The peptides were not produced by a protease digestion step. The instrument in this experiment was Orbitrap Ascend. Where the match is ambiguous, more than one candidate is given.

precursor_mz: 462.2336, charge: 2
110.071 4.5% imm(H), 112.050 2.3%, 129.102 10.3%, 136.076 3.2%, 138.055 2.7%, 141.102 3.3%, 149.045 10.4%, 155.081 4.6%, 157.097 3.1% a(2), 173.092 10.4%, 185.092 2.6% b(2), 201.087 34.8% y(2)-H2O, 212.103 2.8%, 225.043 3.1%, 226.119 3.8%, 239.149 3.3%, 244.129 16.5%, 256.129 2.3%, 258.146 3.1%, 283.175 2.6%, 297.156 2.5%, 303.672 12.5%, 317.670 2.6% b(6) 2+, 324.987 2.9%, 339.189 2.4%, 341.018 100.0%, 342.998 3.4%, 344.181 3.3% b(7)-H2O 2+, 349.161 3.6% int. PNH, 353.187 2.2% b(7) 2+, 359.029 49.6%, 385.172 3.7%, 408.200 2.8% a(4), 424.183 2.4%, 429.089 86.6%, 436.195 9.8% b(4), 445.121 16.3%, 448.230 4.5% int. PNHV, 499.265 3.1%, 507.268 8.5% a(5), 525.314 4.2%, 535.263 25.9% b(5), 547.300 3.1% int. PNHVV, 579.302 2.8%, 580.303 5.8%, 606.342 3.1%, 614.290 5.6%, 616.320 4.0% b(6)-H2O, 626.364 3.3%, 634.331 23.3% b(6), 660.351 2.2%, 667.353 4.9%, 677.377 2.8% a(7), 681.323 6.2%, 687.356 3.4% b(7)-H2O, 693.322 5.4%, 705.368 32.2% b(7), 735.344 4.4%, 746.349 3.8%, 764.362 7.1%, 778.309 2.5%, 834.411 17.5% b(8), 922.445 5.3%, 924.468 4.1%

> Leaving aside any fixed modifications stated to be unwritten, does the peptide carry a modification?
No, none.

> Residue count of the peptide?
Number of residues: 9.

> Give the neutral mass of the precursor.
Take the m/z, subtract 1.00728, multiply what remains by 2, and you get 922.453 Da.

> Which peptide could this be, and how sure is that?
SPNHVVAEA [99%]

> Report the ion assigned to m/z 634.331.
The peak at m/z 634.331 comes from b(6), that is, the first 6 residues (SPNHVV), charge 1+.

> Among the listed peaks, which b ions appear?
b2, b4, b5, b6, b7 and b8.

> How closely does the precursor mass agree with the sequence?
Error +1.9 ppm vs. calculated m/z 462.2327.

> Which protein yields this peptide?
Prolyl 4-hydroxylase subunit alpha-3 (P4HA3, Q7Z4N8), residues 277 to 285.